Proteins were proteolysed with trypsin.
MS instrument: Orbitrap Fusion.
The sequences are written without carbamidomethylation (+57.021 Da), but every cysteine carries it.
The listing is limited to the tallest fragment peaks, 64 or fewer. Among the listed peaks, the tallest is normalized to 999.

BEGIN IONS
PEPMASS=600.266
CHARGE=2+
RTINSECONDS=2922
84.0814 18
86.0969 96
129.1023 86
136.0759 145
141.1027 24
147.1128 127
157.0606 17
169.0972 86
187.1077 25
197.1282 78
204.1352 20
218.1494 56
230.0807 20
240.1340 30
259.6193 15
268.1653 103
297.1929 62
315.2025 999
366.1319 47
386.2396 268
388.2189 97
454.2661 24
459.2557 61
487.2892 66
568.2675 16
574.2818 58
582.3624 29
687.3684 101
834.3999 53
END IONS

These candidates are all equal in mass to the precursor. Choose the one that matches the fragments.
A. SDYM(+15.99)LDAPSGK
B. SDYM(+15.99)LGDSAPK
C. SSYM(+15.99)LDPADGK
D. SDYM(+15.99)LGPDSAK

The answer is A. Ion matches (b and y): 8 for A, 6 for B, 2 for C and 6 for D.

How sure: almost certain, 99%
Fragment assignments: imm. K-NH3 (84.0814), imm. L/I (86.0969), y1-H2O (129.1023), imm. Y (136.0759), y1 (147.1128), y2-NH3 (187.1077), y2 (204.1352), b3 (366.1319), y4 (388.2189), y5 (459.2557), prec-CH4SO^2 (568.2675), y6 (574.2818), y7 (687.3684), y8 (834.3999)